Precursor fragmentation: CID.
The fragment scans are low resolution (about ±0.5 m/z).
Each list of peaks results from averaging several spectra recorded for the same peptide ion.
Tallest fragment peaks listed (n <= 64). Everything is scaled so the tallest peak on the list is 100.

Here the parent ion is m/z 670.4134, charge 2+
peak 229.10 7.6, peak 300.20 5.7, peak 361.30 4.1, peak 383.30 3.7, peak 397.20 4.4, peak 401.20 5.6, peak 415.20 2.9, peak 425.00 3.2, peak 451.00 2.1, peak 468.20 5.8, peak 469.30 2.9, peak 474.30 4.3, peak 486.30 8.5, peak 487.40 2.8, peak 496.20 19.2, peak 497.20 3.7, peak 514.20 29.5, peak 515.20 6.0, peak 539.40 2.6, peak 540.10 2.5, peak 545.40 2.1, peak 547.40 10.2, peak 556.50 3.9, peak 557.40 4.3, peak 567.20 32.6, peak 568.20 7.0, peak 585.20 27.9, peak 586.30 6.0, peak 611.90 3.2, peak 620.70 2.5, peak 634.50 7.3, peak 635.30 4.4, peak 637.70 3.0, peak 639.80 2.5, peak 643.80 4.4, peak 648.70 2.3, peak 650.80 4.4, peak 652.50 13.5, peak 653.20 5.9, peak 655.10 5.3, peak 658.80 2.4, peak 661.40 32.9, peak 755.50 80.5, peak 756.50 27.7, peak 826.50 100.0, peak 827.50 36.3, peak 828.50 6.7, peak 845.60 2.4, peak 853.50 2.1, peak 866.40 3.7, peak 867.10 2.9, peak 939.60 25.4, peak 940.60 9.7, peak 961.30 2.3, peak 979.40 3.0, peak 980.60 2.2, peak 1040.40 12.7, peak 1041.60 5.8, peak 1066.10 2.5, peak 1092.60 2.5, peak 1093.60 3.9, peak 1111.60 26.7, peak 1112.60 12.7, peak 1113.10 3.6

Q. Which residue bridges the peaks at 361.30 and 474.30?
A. The residue matching the gap of 113.00 is leucine or isoleucine (L/I), residue mass 113.08.

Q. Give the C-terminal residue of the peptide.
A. It is lysine (K).

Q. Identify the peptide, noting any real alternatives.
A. VEATLAPLALLTK
Assignment confidence: confident

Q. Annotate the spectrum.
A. 361.30: y(3), 474.30: y(4), 545.40: y(5), 755.50: y(7), 826.50: y(8), 939.60: y(9), 1111.60: y(11), 229.10: b(2), 300.20: b(3), 401.20: b(4), 514.20: b(5), 585.20: b(6), 866.40: b(9), 1092.60: b(11), 1093.60: y(11)-H2O, 547.40: y(11)-H2O++, 496.20: b(5)-H2O, 567.20: b(6)-H2O, 486.30: a(5), 661.40: precursor-H2O++, 497.20: b(5)-H2O isotope, 515.20: b(5) isotope, 568.20: b(6)-H2O isotope, 586.30: b(6) isotope, 756.50: y(7) isotope, 827.50: y(8) isotope, 940.60: y(9) isotope, 1112.60: y(11) isotope

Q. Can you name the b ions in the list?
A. b2, b3, b4, b5, b6, b9 and b11.